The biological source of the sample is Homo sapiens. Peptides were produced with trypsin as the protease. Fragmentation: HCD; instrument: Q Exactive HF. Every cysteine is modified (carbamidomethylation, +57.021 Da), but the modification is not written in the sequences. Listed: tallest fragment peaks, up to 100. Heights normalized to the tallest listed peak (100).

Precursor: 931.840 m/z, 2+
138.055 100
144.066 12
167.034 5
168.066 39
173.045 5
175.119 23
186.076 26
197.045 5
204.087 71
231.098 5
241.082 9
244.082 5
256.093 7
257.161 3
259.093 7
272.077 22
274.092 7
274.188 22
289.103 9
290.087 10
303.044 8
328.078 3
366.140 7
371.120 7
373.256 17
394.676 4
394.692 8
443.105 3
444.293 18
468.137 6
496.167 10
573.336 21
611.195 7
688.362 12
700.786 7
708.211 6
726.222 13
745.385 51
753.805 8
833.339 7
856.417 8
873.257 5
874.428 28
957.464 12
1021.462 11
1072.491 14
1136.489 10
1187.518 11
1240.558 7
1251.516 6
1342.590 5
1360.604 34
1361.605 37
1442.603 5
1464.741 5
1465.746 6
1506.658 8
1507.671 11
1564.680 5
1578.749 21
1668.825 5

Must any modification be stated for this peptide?
Yes, modified as follows: phosphorylation on S4 and oxidation on M8.

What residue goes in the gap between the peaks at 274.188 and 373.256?
With a residue mass of 99.068, valine (V) matches the gap of 99.068.

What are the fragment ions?
745.385: y7 | 874.428: y8 | 175.119: y1 | 274.188: y2 | 573.336: y5 | 444.293: y4 | 373.256: y3 | 1072.491: y10-CH4SO | 957.464: y9-CH4SO | 688.362: y6 | 1021.462: y9 | 1187.518: y11-CH4SO | 1136.489: y10 | 241.082: b2-H2O | 753.805: y14-H3PO4²⁺ | 856.417: y8-H2O | 259.093: b2 | 1251.516: y11 | 231.098: a2 | 257.161: y2-NH3

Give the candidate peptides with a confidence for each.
{"EEAS(ph)DDDM(ox)EGDEAVVR": "99%"}

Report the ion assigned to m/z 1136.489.
The peak at m/z 1136.489 is the ion y10, which here means the last 10 residues (DMEGDEAVVR), charge 1+.

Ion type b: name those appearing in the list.
b2.

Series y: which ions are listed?
y1, y2, y3, y4, y5, y6, y7, y8, y9, y10 and y11.

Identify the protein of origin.
U5 small nuclear ribonucleoprotein 200 kDa helicase (SNRNP200, O75643), residues 222 to 237.